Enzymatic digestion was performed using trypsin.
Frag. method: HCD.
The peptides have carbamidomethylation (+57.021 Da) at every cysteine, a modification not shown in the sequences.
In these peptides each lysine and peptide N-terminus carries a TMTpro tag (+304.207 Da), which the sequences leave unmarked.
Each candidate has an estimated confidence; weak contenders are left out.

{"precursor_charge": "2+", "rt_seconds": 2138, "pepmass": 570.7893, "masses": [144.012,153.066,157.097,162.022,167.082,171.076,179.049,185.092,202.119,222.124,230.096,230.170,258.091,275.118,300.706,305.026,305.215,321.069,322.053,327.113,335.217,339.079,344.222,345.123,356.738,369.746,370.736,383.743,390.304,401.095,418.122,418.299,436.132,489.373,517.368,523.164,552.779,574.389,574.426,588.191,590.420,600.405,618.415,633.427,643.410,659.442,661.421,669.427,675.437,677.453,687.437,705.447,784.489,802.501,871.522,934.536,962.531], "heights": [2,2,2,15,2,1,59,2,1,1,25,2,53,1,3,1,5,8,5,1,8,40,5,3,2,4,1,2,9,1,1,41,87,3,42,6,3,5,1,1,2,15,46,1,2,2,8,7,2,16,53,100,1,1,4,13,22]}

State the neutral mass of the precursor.
By the relation M = (m/z − 1.00728) × 2, M is 1139.564 Da.

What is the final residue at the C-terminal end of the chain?
It is cysteine (C).

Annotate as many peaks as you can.
y1 +C 179.049
y2 +C 339.079
y3 +P 436.132
y4 +S 523.164
b1 +L 418.299
b2 +V 517.368
b3 +T 618.415
b4 +S 705.447
b5 +P 802.501
b6 +C 962.531
y2-H2O 321.069
y3-H2O 418.122
b3-H2O 600.405
b4-H2O 687.437
b5-H2O 784.489
a1 390.304
a2 489.373
a3 590.420
a4 677.453
a6 934.536
internal SP-CO 157.097
internal SP-H2O 167.082
internal SP 185.092
internal PC-CO 230.096
internal PC 258.091
internal SPC-H2O 327.113
internal SPC 345.123
intact tag 305.215

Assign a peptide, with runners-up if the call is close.
LVTSPCC, 99%

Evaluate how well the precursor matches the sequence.
The theoretical m/z is 570.7893, which gives an error of +0.1 ppm.

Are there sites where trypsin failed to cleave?
There are none.